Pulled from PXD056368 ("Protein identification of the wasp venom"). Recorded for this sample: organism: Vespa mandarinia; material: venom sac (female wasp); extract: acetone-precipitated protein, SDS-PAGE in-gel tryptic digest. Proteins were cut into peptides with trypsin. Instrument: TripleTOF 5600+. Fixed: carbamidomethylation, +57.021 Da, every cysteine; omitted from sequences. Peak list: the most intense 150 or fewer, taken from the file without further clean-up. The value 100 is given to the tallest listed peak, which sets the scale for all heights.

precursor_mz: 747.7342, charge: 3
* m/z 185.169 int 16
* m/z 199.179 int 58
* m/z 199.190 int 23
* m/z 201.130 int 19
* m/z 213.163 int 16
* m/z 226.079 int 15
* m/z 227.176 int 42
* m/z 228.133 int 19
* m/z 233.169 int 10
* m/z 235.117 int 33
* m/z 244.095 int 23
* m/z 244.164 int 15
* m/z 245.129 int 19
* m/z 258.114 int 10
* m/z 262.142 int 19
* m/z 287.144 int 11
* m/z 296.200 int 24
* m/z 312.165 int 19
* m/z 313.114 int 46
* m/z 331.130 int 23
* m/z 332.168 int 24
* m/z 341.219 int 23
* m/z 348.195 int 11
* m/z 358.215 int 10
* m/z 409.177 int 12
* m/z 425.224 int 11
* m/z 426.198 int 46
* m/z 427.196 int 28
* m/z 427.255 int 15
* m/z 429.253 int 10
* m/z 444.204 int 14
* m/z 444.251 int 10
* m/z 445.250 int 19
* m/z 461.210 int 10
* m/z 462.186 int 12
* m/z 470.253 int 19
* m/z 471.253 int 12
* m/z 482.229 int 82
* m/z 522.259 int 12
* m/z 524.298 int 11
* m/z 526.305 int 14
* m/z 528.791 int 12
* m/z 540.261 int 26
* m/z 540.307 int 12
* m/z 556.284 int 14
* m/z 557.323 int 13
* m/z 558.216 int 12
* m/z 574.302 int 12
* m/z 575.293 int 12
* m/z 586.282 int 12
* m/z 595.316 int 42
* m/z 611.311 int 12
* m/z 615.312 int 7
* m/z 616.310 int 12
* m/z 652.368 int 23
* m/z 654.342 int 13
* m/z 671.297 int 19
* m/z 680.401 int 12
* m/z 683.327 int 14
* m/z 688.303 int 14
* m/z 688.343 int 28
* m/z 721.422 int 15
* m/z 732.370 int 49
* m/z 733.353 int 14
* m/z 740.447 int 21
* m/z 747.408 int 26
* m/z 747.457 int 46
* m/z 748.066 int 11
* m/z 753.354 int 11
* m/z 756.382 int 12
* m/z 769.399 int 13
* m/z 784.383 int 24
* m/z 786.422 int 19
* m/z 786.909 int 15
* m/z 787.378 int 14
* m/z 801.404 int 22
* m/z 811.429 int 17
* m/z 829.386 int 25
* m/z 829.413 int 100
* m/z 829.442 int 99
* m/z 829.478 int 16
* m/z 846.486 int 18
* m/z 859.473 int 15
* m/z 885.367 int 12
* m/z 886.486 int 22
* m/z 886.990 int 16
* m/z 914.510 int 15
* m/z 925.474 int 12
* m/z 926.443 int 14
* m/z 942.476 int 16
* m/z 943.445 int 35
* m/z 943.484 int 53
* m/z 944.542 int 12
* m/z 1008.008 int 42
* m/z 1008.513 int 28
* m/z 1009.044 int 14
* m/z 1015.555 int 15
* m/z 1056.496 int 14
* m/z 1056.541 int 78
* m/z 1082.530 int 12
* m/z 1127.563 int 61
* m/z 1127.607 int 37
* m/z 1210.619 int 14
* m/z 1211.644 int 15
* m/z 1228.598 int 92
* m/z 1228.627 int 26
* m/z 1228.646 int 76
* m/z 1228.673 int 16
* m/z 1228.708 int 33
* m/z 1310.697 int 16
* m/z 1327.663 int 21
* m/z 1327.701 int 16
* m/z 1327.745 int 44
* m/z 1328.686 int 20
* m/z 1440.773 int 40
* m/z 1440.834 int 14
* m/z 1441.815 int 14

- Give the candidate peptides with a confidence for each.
  LLNESLMLVTALNPHIGYDK
Match confidence: secure
Other contenders: none close

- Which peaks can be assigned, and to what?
  199.179 [a2+], 227.176 [b2+], 262.142 [y2+], 341.219 [b3+], 358.215 [internal LML], 445.250 [internal SLML], 470.253 [b4+], 471.253 [b4+ isotope], 482.229 [y4+], 540.261 [b5-NH3+], 595.316 [y5+], 652.368 [b6-H2O+], 732.370 [y6+], 784.383 [b7-NH3+], 786.422 [y14++], 801.404 [b7+], 829.413 [y7+], 886.486 [y16++], 886.990 [y16++ isotope], 914.510 [b8+], 926.443 [y8-NH3+], 942.476 [y17-NH3++], 943.445 [y8+], 1008.008 [y18++], 1008.513 [y18++ isotope], 1056.541 [y9+], 1127.563 [y10+], 1210.619 [y11-H2O+], 1228.627 [y11+], 1310.697 [y12-NH3+], 1327.701 [y12+], 1440.773 [y13+]

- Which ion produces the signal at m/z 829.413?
  mz=829.413; ion=y7+; description=the last 7 residues (PHIGYDK), charge 1+

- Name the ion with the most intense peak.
  m/z: 829.413 | Ion: y7+ | Description: the last 7 residues (PHIGYDK), charge 1+